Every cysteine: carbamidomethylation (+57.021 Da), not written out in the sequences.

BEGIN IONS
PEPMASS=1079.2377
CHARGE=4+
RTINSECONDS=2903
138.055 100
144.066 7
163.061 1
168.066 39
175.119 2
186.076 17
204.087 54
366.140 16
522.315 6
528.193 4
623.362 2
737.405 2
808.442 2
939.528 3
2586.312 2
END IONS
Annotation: none made
Suggested sequence: unassigned

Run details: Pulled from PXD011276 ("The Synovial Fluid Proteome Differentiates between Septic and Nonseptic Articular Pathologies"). Source species: Equus caballus. Sample details: material: synovial fluid; health: healthy; collection: post mortem, abattoir; extract: ProteoMiner low-abundance protein enrichment, on-bead tryptic digest. Proteins were subjected to digestion with trypsin. The instrument in this experiment was Q Exactive.